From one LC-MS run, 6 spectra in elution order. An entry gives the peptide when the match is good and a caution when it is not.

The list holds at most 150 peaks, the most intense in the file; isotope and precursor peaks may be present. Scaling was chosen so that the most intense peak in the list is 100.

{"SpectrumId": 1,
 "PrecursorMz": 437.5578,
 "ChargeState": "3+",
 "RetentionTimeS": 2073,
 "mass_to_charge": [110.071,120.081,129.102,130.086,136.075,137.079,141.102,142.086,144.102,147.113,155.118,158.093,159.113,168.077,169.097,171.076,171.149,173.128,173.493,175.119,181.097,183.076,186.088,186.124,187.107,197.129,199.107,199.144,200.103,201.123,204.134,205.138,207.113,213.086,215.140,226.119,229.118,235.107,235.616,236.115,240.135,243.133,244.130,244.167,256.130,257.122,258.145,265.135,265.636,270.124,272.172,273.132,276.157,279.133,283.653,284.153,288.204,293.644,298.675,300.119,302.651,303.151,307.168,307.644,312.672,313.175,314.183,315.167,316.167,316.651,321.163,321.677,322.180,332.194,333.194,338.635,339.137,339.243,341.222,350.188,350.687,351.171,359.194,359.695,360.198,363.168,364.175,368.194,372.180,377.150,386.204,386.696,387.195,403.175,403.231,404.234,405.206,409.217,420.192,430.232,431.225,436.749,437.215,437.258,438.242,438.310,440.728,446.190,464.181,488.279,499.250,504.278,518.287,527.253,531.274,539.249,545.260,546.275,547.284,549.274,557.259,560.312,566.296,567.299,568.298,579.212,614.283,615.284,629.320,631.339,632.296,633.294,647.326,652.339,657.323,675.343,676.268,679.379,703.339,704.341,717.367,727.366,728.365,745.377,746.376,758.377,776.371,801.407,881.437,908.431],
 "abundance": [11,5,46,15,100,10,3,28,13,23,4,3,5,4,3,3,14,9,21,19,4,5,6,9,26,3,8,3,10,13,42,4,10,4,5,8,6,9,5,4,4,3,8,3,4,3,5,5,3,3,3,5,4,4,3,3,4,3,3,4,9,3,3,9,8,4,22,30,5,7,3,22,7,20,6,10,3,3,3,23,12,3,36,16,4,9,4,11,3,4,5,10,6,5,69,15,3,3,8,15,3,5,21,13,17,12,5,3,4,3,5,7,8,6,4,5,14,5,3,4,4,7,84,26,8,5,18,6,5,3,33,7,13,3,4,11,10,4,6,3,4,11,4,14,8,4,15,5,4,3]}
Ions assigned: 175.119 -> y1, 288.204 -> y2, 403.231 -> y3, 566.296 -> y4, 283.653 -> y4 2+, 881.437 -> y6, 430.232 -> b5, 745.377 -> b7, 908.431 -> b8, 158.093 -> y1-NH3, 386.204 -> y3-NH3, 549.274 -> y4-NH3, 368.194 -> y5-NH3 2+, 727.366 -> b7-H2O, 136.075 -> imm Y, 137.079 -> imm Y M+1, 404.234 -> y3 M+1, 567.299 -> y4 M+1, 568.298 -> y4 M+2, 728.365 -> b7-H2O M+1, 746.376 -> b7 M+1
Hits:
1. GATSIEK(cm)YDLR [40%]

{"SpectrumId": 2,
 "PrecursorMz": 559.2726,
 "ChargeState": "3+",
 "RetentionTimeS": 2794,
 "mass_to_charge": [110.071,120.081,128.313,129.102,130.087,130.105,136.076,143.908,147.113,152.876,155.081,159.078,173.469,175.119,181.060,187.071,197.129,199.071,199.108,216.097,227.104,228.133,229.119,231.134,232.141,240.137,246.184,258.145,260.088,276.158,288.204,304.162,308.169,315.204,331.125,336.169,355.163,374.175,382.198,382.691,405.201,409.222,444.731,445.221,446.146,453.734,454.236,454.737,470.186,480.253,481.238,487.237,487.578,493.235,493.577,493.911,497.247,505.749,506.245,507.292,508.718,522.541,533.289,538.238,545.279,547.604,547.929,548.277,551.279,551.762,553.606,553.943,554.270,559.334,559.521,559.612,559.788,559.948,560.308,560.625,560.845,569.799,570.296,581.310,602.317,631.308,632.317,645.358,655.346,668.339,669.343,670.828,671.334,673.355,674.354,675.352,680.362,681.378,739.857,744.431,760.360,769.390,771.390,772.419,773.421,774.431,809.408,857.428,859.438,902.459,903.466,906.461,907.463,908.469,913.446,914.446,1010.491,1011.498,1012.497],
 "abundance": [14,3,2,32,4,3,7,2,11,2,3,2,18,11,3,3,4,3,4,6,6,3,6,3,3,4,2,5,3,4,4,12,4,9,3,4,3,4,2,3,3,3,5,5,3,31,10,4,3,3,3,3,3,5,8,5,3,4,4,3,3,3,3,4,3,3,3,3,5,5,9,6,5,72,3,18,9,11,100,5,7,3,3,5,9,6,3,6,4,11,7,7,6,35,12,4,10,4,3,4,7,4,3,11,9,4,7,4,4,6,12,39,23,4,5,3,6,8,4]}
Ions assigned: 175.119 -> y1, 409.222 -> y3, 480.253 -> y4, 581.310 -> y5, 668.339 -> y6, 769.390 -> y7, 913.446 -> y9, 1010.491 -> y10, 505.749 -> y10 2+, 569.799 -> y11 2+, 670.828 -> y13 2+, 199.108 -> b2, 336.169 -> b3, 538.238 -> b5, 382.198 -> b7 2+, 497.247 -> y10-NH3 2+, 445.221 -> b9-H2O 2+, 308.169 -> a3, 553.606 -> parent-NH3 3+, 110.071 -> imm H, 120.081 -> imm F, 553.943 -> parent-NH3 3+ M+1, 570.296 -> y11 2+ M+1, 669.343 -> y6 M+1, 671.334 -> y13 2+ M+1, 914.446 -> y9 M+1, 1011.498 -> y10 M+1, 1012.497 -> y10 M+2
Hits:
1. (fo)-VAHSDKPGSTSTASFR [80%]

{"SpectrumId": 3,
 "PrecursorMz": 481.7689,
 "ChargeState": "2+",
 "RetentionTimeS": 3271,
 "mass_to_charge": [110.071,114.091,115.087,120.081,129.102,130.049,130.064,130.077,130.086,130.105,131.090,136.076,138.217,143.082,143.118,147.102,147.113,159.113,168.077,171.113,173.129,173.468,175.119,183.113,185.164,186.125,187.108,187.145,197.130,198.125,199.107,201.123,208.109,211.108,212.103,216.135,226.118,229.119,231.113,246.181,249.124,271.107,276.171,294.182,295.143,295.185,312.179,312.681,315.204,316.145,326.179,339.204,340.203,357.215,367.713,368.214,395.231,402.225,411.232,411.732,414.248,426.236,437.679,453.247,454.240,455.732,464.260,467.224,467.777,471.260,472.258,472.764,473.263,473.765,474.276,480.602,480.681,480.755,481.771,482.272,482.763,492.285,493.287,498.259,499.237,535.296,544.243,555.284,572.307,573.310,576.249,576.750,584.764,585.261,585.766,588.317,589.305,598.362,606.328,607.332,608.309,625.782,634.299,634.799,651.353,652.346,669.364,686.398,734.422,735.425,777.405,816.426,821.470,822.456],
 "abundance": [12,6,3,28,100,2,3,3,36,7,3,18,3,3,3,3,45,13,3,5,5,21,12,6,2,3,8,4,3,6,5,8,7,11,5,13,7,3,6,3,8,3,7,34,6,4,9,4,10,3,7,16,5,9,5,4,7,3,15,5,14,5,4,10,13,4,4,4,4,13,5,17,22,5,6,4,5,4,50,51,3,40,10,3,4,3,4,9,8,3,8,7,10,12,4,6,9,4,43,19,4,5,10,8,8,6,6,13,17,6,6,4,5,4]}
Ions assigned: 147.113 -> y1, 294.182 -> y2, 395.231 -> y3, 492.285 -> y4, 606.328 -> y5, 734.422 -> y6, 367.713 -> y6 2+, 411.232 -> y7 2+, 229.119 -> b2, 357.215 -> b3, 471.260 -> b4, 669.364 -> b6, 816.426 -> b7, 129.102 -> y1-H2O, 130.086 -> y1-NH3, 276.171 -> y2-H2O, 474.276 -> y4-H2O, 588.317 -> y5-H2O, 589.305 -> y5-NH3, 402.225 -> y7-H2O 2+, 211.108 -> b2-H2O, 339.204 -> b3-H2O, 453.247 -> b4-H2O, 651.353 -> b6-H2O, 326.179 -> b6-H2O 2+, 114.091 -> a1, 201.123 -> a2, 472.764 -> parent-H2O 2+, 473.263 -> parent-NH3 2+, 481.771 -> parent 2+, 171.113 -> internal PT-CO, 198.125 -> internal SK-H2O, 199.107 -> internal PT, 212.103 -> internal NP, 216.135 -> internal SK, 231.113 -> internal TF-H2O, 249.124 -> internal TF, 120.081 -> imm F, 131.090 -> y1-NH3 M+1, 295.185 -> y2 M+1, 368.214 -> y6 2+ M+1, 411.732 -> y7 2+ M+1, 473.765 -> parent-NH3 2+ M+1, 482.272 -> parent 2+ M+1, 493.287 -> y4 M+1, 607.332 -> y5 M+1, 735.425 -> y6 M+1
Hits:
1. (fo)-ISKNPTFK [90%]

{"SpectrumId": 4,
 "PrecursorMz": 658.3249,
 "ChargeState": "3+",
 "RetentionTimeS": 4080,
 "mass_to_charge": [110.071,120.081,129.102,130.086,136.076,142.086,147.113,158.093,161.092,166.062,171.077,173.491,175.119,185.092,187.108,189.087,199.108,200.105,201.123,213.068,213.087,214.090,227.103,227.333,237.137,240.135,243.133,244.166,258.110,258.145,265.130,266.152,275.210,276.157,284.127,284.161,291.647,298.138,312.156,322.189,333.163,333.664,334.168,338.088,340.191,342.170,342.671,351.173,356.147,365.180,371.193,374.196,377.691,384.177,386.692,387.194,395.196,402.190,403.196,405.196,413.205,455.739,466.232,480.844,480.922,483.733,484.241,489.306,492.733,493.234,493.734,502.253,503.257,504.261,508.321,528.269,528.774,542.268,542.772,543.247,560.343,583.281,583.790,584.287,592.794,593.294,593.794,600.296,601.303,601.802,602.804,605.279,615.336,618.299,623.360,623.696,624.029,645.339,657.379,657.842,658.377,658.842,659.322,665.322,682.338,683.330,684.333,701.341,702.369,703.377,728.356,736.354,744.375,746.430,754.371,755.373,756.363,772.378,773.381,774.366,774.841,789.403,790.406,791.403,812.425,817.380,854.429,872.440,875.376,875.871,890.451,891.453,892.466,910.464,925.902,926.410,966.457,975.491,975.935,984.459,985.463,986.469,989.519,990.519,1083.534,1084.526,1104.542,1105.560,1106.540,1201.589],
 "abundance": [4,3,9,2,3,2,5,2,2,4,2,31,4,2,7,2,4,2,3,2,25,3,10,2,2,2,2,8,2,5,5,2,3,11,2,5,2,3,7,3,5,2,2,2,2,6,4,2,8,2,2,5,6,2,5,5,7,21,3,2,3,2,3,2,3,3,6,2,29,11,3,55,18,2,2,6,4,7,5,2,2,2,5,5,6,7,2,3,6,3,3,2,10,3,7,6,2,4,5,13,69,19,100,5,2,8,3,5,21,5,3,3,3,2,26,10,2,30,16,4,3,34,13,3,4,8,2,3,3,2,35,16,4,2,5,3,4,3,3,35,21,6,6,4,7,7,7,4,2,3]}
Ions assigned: 147.113 -> y1, 276.157 -> y2, 405.196 -> y3, 502.253 -> y4, 615.336 -> y5, 702.369 -> y6, 789.403 -> y7, 890.451 -> y8, 989.519 -> y9, 1104.542 -> y10, 1201.589 -> y11, 601.303 -> y11 2+, 166.062 -> b1, 265.130 -> b2, 402.190 -> b3, 600.296 -> b5, 701.341 -> b6, 351.173 -> b6 2+, 772.378 -> b7, 386.692 -> b7 2+, 984.459 -> b9, 492.733 -> b9 2+, 1083.534 -> b10, 542.268 -> b10 2+, 592.794 -> b11 2+, 129.102 -> y1-H2O, 130.086 -> y1-NH3, 258.145 -> y2-H2O, 484.241 -> y4-H2O, 872.440 -> y8-H2O, 384.177 -> b3-H2O, 291.647 -> b5-H2O 2+, 683.330 -> b6-H2O, 342.170 -> b6-H2O 2+, 754.371 -> b7-H2O, 377.691 -> b7-H2O 2+, 966.457 -> b9-H2O, 483.733 -> b9-H2O 2+, 583.790 -> b11-H2O 2+, 237.137 -> a2, 374.196 -> a3, 161.092 -> internal TS-CO, 171.077 -> internal TS-H2O, 185.092 -> internal PD-CO, 189.087 -> internal TS, 199.108 -> internal PT, 201.123 -> internal VT, 213.087 -> internal PD, 227.103 -> internal PE, 284.127 -> internal APD, 312.156 -> internal PDV, 340.191 -> internal LPE, 356.147 -> internal PEE, 371.193 -> internal PTTA, 413.205 -> internal PDVT, 110.071 -> imm H, 214.090 -> internal PD M+1, 342.671 -> b6-H2O 2+ M+1, 387.194 -> b7 2+ M+1, 403.196 -> b3 M+1, 493.234 -> b9 2+ M+1, 493.734 -> b9 2+ M+2, 503.257 -> y4 M+1, 504.261 -> y4 M+2, 542.772 -> b10 2+ M+1, 584.287 -> b11-H2O 2+ M+1, 593.294 -> b11 2+ M+1, 593.794 -> b11 2+ M+2, 601.802 -> y11 2+ M+1, 684.333 -> b6-H2O M+1, 703.377 -> y6 M+1, 755.373 -> b7-H2O M+1, 773.381 -> b7 M+1, 790.406 -> y7 M+1, 791.403 -> y7 M+2, 891.453 -> y8 M+1, 985.463 -> b9 M+1, 986.469 -> b9 M+2, 990.519 -> y9 M+1
Hits:
1. (fo)-HVHPTTAPDVTSSLPEEK [80%]

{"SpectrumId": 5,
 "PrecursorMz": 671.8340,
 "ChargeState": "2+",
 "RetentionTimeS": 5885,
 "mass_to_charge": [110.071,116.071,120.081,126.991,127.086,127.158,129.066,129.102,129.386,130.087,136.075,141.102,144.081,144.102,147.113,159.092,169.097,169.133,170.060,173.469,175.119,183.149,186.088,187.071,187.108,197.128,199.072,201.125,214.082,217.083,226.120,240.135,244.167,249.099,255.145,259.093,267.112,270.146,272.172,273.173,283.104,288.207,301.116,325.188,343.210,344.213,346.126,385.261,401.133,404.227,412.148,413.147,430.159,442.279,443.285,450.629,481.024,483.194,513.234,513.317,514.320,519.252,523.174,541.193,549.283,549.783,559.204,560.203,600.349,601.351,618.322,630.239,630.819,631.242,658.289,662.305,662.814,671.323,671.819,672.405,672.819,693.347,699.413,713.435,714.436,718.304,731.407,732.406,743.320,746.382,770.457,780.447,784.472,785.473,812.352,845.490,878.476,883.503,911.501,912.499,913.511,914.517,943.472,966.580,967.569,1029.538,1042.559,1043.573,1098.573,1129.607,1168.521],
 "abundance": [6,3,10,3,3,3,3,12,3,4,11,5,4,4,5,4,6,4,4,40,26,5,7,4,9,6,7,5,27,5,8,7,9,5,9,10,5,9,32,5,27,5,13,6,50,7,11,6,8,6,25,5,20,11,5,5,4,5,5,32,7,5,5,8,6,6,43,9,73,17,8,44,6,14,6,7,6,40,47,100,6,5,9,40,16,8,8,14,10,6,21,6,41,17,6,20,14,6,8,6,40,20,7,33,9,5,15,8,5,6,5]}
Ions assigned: 175.119 -> y1, 272.172 -> y2, 343.210 -> y3, 442.279 -> y4, 513.317 -> y5, 600.349 -> y6, 713.435 -> y7, 784.472 -> y8, 913.511 -> y9, 1042.559 -> y10, 1129.607 -> y11, 214.082 -> b3, 301.116 -> b4, 430.159 -> b5, 559.204 -> b6, 630.239 -> b7, 743.320 -> b8, 255.145 -> y2-NH3, 283.104 -> b4-H2O, 412.148 -> b5-H2O, 541.193 -> b6-H2O, 812.352 -> b9-H2O, 186.088 -> a3, 129.066 -> internal GA, 141.102 -> internal AP-CO, 169.097 -> internal AP, 199.072 -> internal SE-H2O, 201.125 -> internal LS, 217.083 -> internal SE, 259.093 -> internal EE, 346.126 -> internal SEE, 273.173 -> y2 M+1, 344.213 -> y3 M+1, 443.285 -> y4 M+1, 514.320 -> y5 M+1, 560.203 -> b6 M+1, 601.351 -> y6 M+1, 631.242 -> b7 M+1, 714.436 -> y7 M+1, 785.473 -> y8 M+1, 914.517 -> y9 M+1
Hits:
1. (fo)-GGASEEALSAVAPR [90%]

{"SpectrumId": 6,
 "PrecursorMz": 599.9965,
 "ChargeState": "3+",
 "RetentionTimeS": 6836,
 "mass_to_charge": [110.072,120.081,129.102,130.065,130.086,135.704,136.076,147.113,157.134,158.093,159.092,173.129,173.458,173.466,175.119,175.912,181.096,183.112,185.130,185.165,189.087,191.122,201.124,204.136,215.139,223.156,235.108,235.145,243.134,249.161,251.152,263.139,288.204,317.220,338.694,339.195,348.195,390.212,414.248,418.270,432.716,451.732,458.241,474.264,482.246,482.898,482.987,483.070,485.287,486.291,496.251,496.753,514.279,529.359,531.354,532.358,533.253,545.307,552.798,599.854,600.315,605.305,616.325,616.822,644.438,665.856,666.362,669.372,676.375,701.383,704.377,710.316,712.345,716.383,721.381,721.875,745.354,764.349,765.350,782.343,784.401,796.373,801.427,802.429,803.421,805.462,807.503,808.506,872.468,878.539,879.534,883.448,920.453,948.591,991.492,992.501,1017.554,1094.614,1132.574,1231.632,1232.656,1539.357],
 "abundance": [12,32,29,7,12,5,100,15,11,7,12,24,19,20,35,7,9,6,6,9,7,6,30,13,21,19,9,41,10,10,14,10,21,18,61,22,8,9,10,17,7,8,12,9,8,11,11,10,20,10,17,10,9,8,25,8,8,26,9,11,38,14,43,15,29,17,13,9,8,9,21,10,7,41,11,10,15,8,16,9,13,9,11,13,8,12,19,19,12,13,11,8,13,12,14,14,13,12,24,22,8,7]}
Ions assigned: 147.113 -> y1, 204.136 -> y2, 317.220 -> y3, 418.270 -> y4, 531.354 -> y5, 644.438 -> y6, 807.503 -> y7, 878.539 -> y8, 1094.614 -> y10, 458.241 -> b3, 605.305 -> b4, 704.377 -> b5, 920.453 -> b7, 991.492 -> b8, 496.251 -> b8 2+, 129.102 -> y1-H2O, 130.086 -> y1-NH3, 201.124 -> y4-NH3 2+, 348.195 -> internal AYL, 120.081 -> imm F, 136.076 -> imm Y, 496.753 -> b8 2+ M+1, 532.358 -> y5 M+1, 808.506 -> y7 M+1, 992.501 -> b8 M+1
Hits:
1. RK(cm)DFVSEAYLITLGK [35%]
2. RK(cm)DFVSEAYLLTLGK [35%]

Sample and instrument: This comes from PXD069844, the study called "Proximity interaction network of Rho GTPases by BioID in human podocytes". The origin of the sample is Homo sapiens. Experimental condition: material: immortalized podocytes, streptavidin pulldown; treatment: BioID bait Rac1; genotype: nucleotide-free mutant. For digestion, trypsin was used. The spectra were recorded on Orbitrap Fusion.